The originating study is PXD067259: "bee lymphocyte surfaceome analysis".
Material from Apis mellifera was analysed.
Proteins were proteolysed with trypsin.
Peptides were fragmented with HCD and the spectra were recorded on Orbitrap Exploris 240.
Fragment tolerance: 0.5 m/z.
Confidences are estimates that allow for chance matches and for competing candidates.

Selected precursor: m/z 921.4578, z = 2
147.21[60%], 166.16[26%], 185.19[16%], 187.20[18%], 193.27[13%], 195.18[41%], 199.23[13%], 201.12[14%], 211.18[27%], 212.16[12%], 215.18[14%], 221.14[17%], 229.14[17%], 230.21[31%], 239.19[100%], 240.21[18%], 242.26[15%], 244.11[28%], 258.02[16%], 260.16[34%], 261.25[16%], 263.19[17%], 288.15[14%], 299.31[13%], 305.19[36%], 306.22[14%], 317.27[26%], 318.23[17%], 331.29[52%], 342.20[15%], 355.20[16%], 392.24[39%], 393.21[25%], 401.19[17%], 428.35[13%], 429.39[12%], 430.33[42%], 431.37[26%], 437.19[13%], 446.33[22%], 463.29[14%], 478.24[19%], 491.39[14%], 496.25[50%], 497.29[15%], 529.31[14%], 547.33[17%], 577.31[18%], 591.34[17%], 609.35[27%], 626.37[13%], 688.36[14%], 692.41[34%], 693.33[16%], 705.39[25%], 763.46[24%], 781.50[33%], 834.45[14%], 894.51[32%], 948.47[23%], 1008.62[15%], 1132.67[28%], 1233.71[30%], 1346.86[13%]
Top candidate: HTQELTALNEQMDALK
Match confidence: 0.99
Formula: C77H128N22O28S; Matched intensity: 52%; Bond coverage: 13 of 15; Protein's organism: Apis mellifera
Assigned peaks: 239.19 [b2+]; 147.21 [y1+]; 331.29 [y3+]; 496.25 [b4+]; 260.16 [y2+]; 692.41 [b6-H2O+]; 781.50 [b7+]; 894.51 [b8+]; 1233.71 [y11+]; 1132.67 [y10+]; 609.35 [b5+]; 211.18 [a2+]; 705.39 [y6+]; 763.46 [b7-H2O+]; 948.47 [y8+]; 446.33 [y4+]; 478.24 [b4-H2O+]; 577.31 [y5+]; 591.34 [b5-H2O+]; 221.14 [b2-H2O+]; 497.29 [b4+ M+1]; 1008.62 [b9+]; 242.26 [y2-H2O+]; 688.36 [y6-NH3+]; 834.45 [y7+]; 1346.86 [y12+]; 428.35 [y4-H2O+]